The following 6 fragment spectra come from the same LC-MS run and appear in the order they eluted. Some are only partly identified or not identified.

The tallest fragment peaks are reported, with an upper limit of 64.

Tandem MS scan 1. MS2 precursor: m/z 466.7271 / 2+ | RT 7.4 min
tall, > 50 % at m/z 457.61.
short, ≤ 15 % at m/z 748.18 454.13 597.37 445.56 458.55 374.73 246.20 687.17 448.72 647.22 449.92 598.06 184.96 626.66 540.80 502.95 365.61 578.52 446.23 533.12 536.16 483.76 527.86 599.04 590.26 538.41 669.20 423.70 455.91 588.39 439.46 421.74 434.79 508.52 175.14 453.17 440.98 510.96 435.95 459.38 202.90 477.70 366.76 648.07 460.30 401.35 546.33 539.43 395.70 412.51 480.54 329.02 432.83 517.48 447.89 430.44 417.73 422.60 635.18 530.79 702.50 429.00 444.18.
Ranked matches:
#1 IATGGGDDAR, probability 0.99
Modifications: none
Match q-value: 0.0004
Fragment matches:
457.61  precursor-H2O++
748.18  y8+
246.20  y2+
687.17  b8+
647.22  y7+
184.96  b2+
533.12  y5+
669.20  b8-H2O+
175.14  y1+
648.07  y7+ 13C

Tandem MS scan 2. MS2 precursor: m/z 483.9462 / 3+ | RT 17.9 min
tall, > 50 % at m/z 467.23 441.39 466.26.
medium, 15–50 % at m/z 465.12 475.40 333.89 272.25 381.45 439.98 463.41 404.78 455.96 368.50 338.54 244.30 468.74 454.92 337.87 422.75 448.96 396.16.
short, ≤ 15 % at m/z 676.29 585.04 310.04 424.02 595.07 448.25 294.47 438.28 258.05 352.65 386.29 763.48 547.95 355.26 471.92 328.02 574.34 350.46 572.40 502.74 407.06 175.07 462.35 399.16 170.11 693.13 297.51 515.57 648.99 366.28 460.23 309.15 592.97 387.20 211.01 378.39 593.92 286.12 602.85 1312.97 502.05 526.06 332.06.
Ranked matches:
#1 HIDVQVVSPTRAK, probability 0.90
Modifications: none
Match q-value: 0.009
Fragment matches:
465.12  b4+
475.40  y4+
439.98  b8++
337.87  b6-H2O++
396.16  b7++
572.40  y5+
366.28  b3+

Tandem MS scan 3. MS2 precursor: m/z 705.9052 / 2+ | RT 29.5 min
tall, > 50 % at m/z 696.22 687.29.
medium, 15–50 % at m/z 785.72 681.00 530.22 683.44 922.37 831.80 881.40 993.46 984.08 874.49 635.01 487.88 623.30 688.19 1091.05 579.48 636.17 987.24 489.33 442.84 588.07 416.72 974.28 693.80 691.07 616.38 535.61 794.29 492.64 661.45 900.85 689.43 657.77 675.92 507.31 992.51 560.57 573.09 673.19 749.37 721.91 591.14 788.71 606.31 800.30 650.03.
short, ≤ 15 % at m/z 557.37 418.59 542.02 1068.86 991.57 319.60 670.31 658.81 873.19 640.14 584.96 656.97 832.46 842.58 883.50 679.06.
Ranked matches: unknown

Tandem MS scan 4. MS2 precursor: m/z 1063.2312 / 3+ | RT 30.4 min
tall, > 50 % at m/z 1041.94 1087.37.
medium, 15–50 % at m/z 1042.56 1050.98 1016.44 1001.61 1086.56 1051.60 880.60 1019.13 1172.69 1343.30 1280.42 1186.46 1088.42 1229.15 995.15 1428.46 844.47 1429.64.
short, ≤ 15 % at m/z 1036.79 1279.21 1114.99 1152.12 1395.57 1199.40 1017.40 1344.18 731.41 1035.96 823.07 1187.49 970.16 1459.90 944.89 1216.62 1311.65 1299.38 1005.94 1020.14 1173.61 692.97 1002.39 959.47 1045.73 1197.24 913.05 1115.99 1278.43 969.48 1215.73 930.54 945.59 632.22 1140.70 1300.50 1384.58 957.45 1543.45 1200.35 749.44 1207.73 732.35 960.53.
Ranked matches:
#1 LLEVELEEKHDVYIYEVELLTVEGVAR, probability 0.60
Fragment matches:
1042.56  b17-H2O++
1086.56  y10+
1051.60  b17++
1172.69  b19++ or y20-H2O++
1229.15  b20++
844.47  y8+
731.41  y7+
944.89  y24+++
957.45  y9+
732.35  y7+ 13C

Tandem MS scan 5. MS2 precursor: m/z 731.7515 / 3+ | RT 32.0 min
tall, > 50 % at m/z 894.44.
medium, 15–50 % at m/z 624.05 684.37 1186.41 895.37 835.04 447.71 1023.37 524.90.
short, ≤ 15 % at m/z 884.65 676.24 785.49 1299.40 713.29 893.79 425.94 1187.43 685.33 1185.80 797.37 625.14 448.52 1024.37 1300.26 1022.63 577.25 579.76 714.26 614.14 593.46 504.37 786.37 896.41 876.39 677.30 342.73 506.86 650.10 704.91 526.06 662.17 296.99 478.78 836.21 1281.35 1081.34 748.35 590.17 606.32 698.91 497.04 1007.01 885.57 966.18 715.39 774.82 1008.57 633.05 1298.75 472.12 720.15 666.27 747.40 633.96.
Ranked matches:
#1 [-17.0265]-QGQEVVVKDGYIPLPAKVAAK, probability 0.99
Modifications: cyclisation to pyroglutamate on the N-terminus
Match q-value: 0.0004
Fragment matches:
894.44  y9+
624.05  b6+
684.37  y7+
1186.41  b11+
895.37  y9+ 13C
835.04  y16++
447.71  y9++
1023.37  b10+
524.90  b5+
884.65  y17++
785.49  y15++
1299.40  b12+
425.94  b4+
1187.43  b11+ 13C
685.33  y7+ 13C
797.37  y8+
625.14  b6+ 13C
1024.37  b10+ 13C
1300.26  b12+ 13C
614.14  y12++
504.37  y10++
342.73  y7++
650.10  b12++
526.06  b5+ 13C
296.99  b3+
698.91  b13++

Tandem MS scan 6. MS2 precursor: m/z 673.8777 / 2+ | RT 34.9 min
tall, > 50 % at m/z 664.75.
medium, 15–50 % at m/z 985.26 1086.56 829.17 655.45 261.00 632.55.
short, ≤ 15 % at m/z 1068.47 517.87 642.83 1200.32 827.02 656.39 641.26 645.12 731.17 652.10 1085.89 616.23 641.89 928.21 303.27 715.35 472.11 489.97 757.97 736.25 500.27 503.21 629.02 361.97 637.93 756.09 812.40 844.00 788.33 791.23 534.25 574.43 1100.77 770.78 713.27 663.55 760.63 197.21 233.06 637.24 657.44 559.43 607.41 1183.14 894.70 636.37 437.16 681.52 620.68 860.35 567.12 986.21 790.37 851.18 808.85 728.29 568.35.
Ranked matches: none found

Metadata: Enzyme used for proteolysis: trypsin. Fragment spectra were generated by CID and measured on LTQ Orbitrap. MS2 resolution: low (0.5 m/z tolerance).